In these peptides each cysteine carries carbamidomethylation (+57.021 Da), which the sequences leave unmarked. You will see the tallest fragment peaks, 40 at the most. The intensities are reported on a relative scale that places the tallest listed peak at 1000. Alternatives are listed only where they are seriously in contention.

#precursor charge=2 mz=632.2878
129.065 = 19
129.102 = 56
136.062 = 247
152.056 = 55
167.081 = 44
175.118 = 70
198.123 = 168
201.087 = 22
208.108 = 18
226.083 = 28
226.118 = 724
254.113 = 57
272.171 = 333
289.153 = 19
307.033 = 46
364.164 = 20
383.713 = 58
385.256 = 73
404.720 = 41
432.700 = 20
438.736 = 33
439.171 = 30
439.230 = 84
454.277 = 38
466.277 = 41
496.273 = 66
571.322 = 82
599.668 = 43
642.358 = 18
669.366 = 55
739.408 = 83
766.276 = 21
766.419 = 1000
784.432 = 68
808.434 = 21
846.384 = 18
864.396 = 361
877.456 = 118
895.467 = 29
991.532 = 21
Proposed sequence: SSPQPGSALS[Phospho]PR
ID confidence: 99%
Other candidates: none found
Modified residues: phosphorylation on S10
Elemental formula: C49H83N16O21P
Theoretical neutral mass: 1262.5656 Da
Error: -3.6 ppm
Intensity explained: 69%
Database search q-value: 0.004
Species: Homo sapiens
Precursor neutral mass: 1262.561 Da
Residues whose order the peaks leave open: S1-Q4, P5-L9
Fragment annotation: {"y1": 175.118, "y2": 272.171, "y3": 439.171, "y8": 864.396, "y8++": 432.700, "y4-H3PO4": 454.277, "y7-H3PO4": 669.366, "y8-H3PO4": 766.419, "y8-H2O": 846.384, "y8-H3PO4++": 383.713, "y10-H3PO4": 991.532, "y10-H3PO4++": 496.273, "b3-H2O": 254.113, "internal PQ-CO": 198.123, "internal PQ": 226.118}

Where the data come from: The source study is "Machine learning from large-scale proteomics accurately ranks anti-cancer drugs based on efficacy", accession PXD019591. Species sampled: Homo sapiens. Proteolytic enzyme: trypsin. Run on Q Exactive Plus, fragmented with HCD.